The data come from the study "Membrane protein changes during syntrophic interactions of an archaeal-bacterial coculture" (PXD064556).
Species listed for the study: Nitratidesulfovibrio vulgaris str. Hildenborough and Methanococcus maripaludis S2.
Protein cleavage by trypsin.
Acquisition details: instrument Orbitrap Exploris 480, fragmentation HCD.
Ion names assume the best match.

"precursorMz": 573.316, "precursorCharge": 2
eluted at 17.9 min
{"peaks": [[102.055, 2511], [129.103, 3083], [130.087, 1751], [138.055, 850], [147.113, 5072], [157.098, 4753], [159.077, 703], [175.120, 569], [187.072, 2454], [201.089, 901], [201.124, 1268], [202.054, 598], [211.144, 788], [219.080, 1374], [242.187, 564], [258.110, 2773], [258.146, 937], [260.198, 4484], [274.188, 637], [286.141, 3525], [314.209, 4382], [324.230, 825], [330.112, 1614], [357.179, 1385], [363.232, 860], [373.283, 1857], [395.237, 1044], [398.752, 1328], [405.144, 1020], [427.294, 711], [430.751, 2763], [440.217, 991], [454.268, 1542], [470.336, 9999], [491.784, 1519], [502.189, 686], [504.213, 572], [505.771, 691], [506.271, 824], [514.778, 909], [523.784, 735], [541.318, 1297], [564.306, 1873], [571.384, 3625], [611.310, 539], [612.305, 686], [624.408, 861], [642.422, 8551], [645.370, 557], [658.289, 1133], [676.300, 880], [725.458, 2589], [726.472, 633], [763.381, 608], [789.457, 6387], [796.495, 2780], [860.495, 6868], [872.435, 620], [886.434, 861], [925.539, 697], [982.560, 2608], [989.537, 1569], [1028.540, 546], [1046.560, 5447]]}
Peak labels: 147.113: y1, 260.198: y2, 373.283: y3, 470.336: y4, 571.384: y5, 642.422: y6, 789.457: y7, 860.495: y8, 430.751: y8++, 989.537: y9, 1046.560: y10, 523.784: y10++, 157.098: b2, 286.141: b3, 357.179: b4, 504.213: b5, 676.300: b7, 886.434: b9, 130.087: y1-NH3, 242.187: y2-H2O, 624.408: y6-H2O, 725.458: y7-CH4SO, 796.495: y8-CH4SO, 398.752: y8-CH4SO++, 925.539: y9-CH4SO, 982.560: y10-CH4SO, 1028.540: y10-H2O, 491.784: y10-CH4SO++, 514.778: y10-H2O++, 440.217: b5-CH4SO, 612.305: b7-CH4SO, 658.289: b7-H2O, 129.103: a2, 258.146: a3, 541.318: precursor-CH4SO++, 159.077: int(GE-CO), 187.072: int(GE), 201.089: int(EA), 211.144: int(PL), 219.080: int(AM[Oxidation]), 258.110: int(GEA), 324.230: int(PLI), 405.144: int(GEAM[Oxidation]), 102.055: immonium E
Possible identities: {"VGEAM[Oxidation]ATPLIK": 0.90}
PTMs: oxidation on M5
Formula: C50H88N12O16S